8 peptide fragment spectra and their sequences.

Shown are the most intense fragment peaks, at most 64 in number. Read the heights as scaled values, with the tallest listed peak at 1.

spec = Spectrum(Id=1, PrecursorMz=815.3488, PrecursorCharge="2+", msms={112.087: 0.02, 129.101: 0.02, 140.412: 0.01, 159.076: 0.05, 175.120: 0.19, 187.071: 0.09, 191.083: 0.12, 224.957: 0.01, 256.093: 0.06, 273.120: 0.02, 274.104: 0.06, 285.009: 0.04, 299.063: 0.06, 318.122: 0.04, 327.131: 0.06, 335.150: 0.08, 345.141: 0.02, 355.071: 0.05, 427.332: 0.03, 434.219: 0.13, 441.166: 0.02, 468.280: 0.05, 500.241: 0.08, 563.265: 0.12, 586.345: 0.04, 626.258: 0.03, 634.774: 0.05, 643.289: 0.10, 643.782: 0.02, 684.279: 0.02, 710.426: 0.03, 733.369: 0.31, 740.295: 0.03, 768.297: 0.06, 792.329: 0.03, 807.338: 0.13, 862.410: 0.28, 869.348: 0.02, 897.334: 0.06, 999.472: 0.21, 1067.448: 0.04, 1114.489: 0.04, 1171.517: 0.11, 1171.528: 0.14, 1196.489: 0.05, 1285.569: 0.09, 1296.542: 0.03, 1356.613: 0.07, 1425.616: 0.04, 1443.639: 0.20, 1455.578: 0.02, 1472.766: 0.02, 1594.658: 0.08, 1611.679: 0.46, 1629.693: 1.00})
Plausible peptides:
#1 GESANGDHEGIEVC[+57.0215]R (99%)
Monoisotopic mass: 1628.6849 Da
Bond coverage: 12 of 14
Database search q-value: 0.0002
Neutral mass: 1628.683 Da
Ions assigned:
- prec, 1629.693
- y_6, 733.369
- y_7, 862.410
- y_8, 999.472
- y_13, 1443.639
- y_1, 175.120
- y_3, 434.219
- y_4, 563.265
- y_10, 1171.517
- y_11²⁺, 643.289
- y_11, 1285.569
- b_2, 187.071
- y_8²⁺, 500.241
- y_2, 335.150
- y_12, 1356.613
- b_3, 274.104
- b_9, 897.334
- b_8, 768.297
- b_3-H2O, 256.093
- b_4-H2O, 327.131
- b_12, 1196.489
- y_11-NH3²⁺, 634.774
- a_2, 159.076
- y_9, 1114.489
- y_13-H2O, 1425.616
- y_2-NH3, 318.122
- b_11, 1067.448
- a_8, 740.295
- imm(R-NH3), 112.087
- b_14, 1455.578
- b_4, 345.141
- b_5-H2O, 441.166
- internal SAN, 273.120

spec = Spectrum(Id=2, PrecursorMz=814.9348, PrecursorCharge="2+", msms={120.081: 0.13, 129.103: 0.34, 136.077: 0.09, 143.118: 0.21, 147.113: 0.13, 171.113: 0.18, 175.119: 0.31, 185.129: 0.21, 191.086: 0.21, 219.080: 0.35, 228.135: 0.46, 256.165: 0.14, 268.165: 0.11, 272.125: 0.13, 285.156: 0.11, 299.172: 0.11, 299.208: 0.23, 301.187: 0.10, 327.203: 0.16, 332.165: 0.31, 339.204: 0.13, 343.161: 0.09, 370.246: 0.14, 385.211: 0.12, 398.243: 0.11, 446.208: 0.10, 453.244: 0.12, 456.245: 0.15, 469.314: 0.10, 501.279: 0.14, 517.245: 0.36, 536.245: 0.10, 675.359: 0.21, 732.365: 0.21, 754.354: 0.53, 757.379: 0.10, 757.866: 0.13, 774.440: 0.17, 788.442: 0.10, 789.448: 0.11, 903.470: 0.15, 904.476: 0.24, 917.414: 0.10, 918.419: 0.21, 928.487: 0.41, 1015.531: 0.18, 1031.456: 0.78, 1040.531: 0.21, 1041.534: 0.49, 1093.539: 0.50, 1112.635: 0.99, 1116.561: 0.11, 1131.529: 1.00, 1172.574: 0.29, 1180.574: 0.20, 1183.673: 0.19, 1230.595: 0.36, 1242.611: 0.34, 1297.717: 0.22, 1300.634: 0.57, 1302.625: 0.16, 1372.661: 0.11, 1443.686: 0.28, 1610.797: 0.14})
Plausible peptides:
#1 M[+15.9949]ALNAPIQGTAADIVK (90%)
Monoisotopic mass: 1627.8603 Da
Bond coverage: 6 of 15
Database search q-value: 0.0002
Neutral mass: 1627.855 Da
Ions assigned:
- y_11, 1112.635
- b_5, 517.245
- b_2, 219.080
- y_1-H2O, 129.103
- b_3, 332.165
- y_13, 1297.717
- a_2, 191.086
- y_12, 1183.673
- y_8, 774.440
- y_1, 147.113
- b_5-CH4SO, 453.244
- b_3-CH4SO, 268.165
- b_4, 446.208

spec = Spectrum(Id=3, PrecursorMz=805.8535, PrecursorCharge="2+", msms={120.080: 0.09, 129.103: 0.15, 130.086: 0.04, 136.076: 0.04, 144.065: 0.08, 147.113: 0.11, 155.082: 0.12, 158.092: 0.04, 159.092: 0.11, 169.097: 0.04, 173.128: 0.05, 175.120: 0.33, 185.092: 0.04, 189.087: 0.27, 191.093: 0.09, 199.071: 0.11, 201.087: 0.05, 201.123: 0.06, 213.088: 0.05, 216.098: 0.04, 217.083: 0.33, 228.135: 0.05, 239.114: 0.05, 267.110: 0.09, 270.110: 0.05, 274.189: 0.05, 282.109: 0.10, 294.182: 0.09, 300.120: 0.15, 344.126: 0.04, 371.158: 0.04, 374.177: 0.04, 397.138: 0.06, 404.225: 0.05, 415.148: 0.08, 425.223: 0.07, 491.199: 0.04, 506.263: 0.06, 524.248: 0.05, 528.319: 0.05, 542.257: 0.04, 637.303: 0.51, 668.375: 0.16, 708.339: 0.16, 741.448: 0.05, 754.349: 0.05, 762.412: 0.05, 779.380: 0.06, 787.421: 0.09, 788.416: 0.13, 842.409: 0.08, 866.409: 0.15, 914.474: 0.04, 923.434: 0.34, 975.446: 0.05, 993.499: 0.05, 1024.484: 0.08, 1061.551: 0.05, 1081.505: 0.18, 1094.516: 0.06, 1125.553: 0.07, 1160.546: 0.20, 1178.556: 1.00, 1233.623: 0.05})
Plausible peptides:
#1 DTTDPGTGSAAPDMFK (99%)
Monoisotopic mass: 1609.6930 Da
Bond coverage: 12 of 15
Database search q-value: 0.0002
Neutral mass: 1609.692 Da
Ions assigned:
- y_12, 1178.556
- y_5, 637.303
- y_9, 923.434
- b_2, 217.083
- a_2, 189.087
- y_12-H2O, 1160.546
- y_11, 1081.505
- y_6, 708.339
- b_3-H2O, 300.120
- y_1-H2O, 129.103
- y_8, 866.409
- internal PG, 155.082
- y_1, 147.113
- b_2-H2O, 199.071
- y_2, 294.182
- imm(F), 120.080
- b_4-H2O, 415.148
- y_10, 1024.484
- y_3, 425.223
- y_7, 779.380
- internal DPG, 270.110
- internal DP, 213.088
- internal TDPG, 371.158
- internal AP, 169.097
- internal DP-CO, 185.092
- y_1-NH3, 130.086
- internal PDMF, 491.199
- internal PDM, 344.126
- internal GTG, 216.098

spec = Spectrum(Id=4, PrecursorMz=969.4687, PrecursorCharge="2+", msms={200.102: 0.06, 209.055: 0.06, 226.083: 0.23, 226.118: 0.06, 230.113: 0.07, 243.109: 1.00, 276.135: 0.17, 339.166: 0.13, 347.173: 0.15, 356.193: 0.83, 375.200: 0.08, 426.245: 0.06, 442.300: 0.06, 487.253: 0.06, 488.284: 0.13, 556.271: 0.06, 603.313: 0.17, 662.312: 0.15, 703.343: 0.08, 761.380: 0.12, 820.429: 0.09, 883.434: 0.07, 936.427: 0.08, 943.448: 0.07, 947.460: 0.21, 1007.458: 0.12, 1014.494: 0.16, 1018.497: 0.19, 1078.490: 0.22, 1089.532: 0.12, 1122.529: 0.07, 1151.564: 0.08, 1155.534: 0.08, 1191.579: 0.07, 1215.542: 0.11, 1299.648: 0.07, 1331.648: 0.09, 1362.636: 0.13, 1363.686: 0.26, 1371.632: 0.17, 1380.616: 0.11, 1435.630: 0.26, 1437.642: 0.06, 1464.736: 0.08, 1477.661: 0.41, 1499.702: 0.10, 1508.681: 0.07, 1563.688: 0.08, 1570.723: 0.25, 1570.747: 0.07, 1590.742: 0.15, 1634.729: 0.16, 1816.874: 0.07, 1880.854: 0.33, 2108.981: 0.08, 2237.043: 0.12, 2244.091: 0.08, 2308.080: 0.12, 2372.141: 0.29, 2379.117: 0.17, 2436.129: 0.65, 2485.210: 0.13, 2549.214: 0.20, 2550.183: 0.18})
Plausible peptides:
#1 [+42.0106]-SADSATPDLFAPEPAPPGR (90%)
Monoisotopic mass: 1936.9167 Da
Bond coverage: 5 of 18
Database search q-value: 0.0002
Neutral mass: 1936.923 Da
Ions assigned:
- y_13, 1363.686
- b_12, 1215.542
- y_8, 820.429
- y_14, 1464.736
- y_4, 426.245

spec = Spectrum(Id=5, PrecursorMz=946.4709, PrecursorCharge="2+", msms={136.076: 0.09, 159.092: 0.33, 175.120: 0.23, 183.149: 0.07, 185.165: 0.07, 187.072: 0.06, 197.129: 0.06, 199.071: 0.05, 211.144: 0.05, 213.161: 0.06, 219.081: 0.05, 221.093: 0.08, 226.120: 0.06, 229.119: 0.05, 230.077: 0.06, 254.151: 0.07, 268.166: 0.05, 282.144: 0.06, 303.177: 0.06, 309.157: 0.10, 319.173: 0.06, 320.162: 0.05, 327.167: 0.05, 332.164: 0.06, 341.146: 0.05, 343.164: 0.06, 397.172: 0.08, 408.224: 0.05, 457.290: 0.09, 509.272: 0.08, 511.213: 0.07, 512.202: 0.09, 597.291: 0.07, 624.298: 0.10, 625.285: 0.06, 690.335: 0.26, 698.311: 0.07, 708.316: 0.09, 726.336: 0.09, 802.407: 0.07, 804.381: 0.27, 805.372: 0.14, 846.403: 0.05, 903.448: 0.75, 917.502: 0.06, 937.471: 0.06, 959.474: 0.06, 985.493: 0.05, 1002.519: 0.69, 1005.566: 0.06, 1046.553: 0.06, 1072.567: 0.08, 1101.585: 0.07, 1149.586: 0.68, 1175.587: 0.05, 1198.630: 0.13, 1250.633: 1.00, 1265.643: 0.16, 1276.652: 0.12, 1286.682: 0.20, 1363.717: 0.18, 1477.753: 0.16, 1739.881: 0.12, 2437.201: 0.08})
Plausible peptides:
#1 EGLDNLTFVVNC[+57.0215]NLQR (99%)
Monoisotopic mass: 1890.9258 Da
Bond coverage: 11 of 15
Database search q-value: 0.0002
Neutral mass: 1890.927 Da
Ions assigned:
- y_10, 1250.633
- y_7, 903.448
- y_8, 1002.519
- y_9, 1149.586
- y_6, 804.381
- y_5, 690.335
- y_1, 175.120
- y_11, 1363.717
- y_12, 1477.753
- b_6-H2O, 624.298
- b_5-NH3, 512.202
- b_7-NH3, 726.336
- b_4-H2O, 397.172
- b_5-H2O, 511.213
- b_6-NH3, 625.285
- internal LDN, 343.164
- b_2, 187.072
- b_3-H2O, 282.144
- y_2, 303.177
- prec-H2O²⁺, 937.471
- internal DN, 230.077
- y_8-NH3, 985.493
- internal LD, 229.119

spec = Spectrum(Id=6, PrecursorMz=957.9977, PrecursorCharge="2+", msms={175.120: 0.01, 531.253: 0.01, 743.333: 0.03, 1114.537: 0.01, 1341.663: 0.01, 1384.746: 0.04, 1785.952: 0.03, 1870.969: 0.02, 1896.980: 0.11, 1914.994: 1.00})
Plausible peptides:
#1 ESTGRPDLTEAAIVVSGGR (90%)
Monoisotopic mass: 1913.9807 Da
Bond coverage: 5 of 18
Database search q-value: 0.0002
Neutral mass: 1913.981 Da
Ions assigned:
- prec, 1914.994
- y_14, 1384.746
- y_18, 1785.952
- b_7, 743.333
- b_5, 531.253
- b_13, 1341.663
- y_1, 175.120

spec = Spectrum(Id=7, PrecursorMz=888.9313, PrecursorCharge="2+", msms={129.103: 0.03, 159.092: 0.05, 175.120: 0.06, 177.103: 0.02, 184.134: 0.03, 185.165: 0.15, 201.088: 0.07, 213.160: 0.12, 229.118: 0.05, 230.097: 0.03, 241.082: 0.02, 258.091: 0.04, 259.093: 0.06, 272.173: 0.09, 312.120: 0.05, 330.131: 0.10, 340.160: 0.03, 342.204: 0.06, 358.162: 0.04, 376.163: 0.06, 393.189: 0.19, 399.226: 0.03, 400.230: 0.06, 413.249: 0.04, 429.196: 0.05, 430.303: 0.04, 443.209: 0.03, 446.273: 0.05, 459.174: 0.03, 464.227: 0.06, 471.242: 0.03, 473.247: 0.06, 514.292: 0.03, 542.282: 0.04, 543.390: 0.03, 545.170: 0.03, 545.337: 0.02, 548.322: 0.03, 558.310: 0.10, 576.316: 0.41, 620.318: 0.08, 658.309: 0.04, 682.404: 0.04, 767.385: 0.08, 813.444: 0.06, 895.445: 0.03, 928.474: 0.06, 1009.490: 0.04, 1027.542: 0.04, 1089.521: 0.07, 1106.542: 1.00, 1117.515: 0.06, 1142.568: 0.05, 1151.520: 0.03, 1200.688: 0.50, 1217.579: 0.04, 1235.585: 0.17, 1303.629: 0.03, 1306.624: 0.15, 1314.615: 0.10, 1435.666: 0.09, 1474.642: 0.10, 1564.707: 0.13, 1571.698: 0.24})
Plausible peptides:
#1 IVEEAEPNQFFSNPR (99%)
Monoisotopic mass: 1775.8479 Da
Bond coverage: 12 of 14
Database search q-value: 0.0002
Neutral mass: 1775.848 Da
Ions assigned:
- y_9, 1106.542
- y_10, 1235.585
- a_2, 185.165
- y_11, 1306.624
- y_13, 1564.707
- b_2, 213.160
- internal EEA, 330.131
- y_12, 1435.666
- y_2, 272.173
- y_6, 767.385
- y_5, 620.318
- y_9-NH3, 1089.521
- internal EA, 201.088
- y_1, 175.120
- b_3, 342.204
- internal EE, 259.093
- y_4, 473.247
- internal VEEA, 429.196
- internal EEA-H2O, 312.120
- internal VE, 229.118
- b_5, 542.282
- internal VEE, 358.162
- y_8, 1009.490
- y_10-H2O, 1217.579
- internal EEAE, 459.174
- b_4, 471.242
- y_7, 895.445
- internal PNQ, 340.160
- a_5, 514.292
- internal EE-H2O, 241.082

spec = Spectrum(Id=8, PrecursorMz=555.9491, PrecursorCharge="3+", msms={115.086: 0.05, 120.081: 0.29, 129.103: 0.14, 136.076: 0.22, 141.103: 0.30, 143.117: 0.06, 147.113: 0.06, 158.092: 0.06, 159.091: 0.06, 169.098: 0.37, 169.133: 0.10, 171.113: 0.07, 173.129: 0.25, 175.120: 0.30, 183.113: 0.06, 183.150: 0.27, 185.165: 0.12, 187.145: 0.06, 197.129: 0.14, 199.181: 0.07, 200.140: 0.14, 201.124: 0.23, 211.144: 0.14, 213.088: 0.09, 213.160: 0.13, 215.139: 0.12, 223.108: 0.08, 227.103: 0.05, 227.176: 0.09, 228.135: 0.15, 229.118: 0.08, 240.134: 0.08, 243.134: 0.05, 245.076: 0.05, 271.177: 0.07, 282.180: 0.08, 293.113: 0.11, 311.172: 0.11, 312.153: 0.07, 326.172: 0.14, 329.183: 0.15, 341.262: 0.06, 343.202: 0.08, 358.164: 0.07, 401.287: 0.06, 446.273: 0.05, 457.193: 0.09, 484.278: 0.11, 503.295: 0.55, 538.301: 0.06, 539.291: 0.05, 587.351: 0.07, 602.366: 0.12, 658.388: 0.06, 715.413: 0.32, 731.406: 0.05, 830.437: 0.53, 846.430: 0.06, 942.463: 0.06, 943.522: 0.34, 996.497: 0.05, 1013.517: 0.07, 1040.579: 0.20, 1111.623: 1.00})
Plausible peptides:
#1 TVYELDVDEVGASLR (99%)
Monoisotopic mass: 1664.8257 Da
Bond coverage: 7 of 14
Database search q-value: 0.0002
Neutral mass: 1664.825 Da
Ions assigned:
- y_5, 503.295
- y_1, 175.120
- a_2, 173.129
- b_2, 201.124
- imm(Y), 136.076
- internal VGA, 228.135
- internal GASL, 329.183
- y_6, 602.366
- y_2-NH3, 271.177
- internal ELD, 358.164
- b_2-H2O, 183.113
- y_1-NH3, 158.092
- y_8, 846.430
- y_7, 731.406
- y_4, 446.273

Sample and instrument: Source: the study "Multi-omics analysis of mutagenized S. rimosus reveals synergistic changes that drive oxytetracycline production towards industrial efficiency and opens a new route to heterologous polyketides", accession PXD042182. The specimen is from Streptomyces rimosus subsp. rimosus. The proteins underwent trypsin digestion. Note that the instrument was Q Exactive HF. The software merged each recognised isotope cluster into one peak at charge 1.